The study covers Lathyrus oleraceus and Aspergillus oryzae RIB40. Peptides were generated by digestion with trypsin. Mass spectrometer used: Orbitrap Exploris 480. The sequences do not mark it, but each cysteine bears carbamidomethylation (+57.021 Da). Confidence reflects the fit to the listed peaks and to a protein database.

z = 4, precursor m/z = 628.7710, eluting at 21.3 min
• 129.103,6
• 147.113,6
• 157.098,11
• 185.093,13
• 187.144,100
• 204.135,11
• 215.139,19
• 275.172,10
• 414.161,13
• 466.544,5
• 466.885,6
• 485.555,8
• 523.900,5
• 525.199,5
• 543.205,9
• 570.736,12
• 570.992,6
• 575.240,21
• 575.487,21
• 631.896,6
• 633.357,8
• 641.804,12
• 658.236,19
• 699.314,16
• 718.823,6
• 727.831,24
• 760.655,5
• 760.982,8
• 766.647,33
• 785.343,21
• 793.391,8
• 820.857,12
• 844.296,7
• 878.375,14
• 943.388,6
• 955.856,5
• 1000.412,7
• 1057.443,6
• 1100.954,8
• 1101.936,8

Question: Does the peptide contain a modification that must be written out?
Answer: Yes. What should be reported: deamidation on N12.

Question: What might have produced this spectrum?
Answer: TIPSNDEDADGN[+0.9840]GHGTHCSGTIAGK (confidence 98%)

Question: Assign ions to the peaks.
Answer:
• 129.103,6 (y1-H2O)
• 147.113,6 (y1)
• 157.098,11 (int. PS-CO)
• 185.093,13 (int. PS)
• 187.144,100 (a2)
• 204.135,11 (y2)
• 215.139,19 (b2)
• 275.172,10 (y3)
• 414.161,13 (int. PSND)
• 466.544,5 (y14+++)
• 466.885,6 (none)
• 485.555,8 (y15+++)
• 523.900,5 (y16+++)
• 525.199,5 (none)
• 543.205,9 (int. PSNDE)
• 570.736,12 (none)
• 570.992,6 (none)
• 575.240,21 (y23++++)
• 575.487,21 (y23++++ isotope)
• 631.896,6 (none)
• 633.357,8 (y7)
• 641.804,12 (y13++)
• 658.236,19 (int. PSNDED)
• 699.314,16 (y14++)
• 718.823,6 (y15-H2O++)
• 727.831,24 (y15++)
• 760.655,5 (none)
• 760.982,8 (none)
• 766.647,33 (y23+++)
• 785.343,21 (y16++)
• 793.391,8 (y8)
• 820.857,12 (y17++)
• 844.296,7 (none)
• 878.375,14 (y18++)
• 943.388,6 (b9)
• 955.856,5 (none)
• 1000.412,7 (y20++)
• 1057.443,6 (y21++)
• 1100.954,8 (y22++)
• 1101.936,8 (none)